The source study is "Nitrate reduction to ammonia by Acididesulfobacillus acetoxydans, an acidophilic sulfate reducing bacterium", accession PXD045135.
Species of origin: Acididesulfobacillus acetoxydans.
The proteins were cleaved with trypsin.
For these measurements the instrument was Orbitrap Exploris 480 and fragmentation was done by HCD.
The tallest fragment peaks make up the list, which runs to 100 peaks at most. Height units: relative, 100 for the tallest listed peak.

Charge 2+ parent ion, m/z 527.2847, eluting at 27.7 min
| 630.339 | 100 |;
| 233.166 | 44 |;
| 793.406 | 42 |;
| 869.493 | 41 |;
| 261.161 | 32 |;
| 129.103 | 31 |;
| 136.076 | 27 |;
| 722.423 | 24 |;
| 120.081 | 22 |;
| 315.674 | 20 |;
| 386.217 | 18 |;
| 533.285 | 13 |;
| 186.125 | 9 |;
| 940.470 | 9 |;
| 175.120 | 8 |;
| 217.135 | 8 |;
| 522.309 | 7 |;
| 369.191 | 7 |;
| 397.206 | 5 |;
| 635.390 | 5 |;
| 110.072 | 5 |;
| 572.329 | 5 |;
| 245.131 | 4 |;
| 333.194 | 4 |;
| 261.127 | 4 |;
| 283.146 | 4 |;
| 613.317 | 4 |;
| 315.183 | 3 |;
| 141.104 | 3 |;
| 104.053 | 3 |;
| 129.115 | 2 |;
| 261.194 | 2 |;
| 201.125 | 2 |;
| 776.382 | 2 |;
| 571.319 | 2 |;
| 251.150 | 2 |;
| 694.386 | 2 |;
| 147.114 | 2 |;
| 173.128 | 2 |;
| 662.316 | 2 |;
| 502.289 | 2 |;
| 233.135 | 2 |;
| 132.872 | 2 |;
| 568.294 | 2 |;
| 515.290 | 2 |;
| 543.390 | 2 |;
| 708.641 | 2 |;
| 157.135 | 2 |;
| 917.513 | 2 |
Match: IFYPFPNR
Certainty: very high, 99%
Chemical formula: C53H72N12O11; Calculated monoisotopic mass: 1052.5444 Da; Error: +10.0 ppm; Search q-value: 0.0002; Protein: Soluble lytic murein transglycosylase-like protein (DEACI_2021, A0A8S0XYK3); Residues: 39-46; Order not fixed by the main ion series: P6-N7
Fragment assignments:
immonium F 120.081
immonium R 129.115
immonium Y 136.076
y1+ 175.120
int(PF-CO) 217.135
a2+ 233.166
int(PF) 245.131
int(YP) 261.127
b2+ 261.161
y5++ 315.674
y3-NH3+ 369.191
y3+ 386.217
y6++ 397.206
y4+ 533.285
y5-NH3+ 613.317
y5+ 630.339
y6-NH3+ 776.382
y6+ 793.406
y7+ 940.470
Apparently also in the isolation window: GKFSLSFLR/2 at m/z 527.81, with b2+ 186.125, b3+ 333.194, y4+ 522.309, y5+ 635.390, y6+ 722.423, y7+ 869.493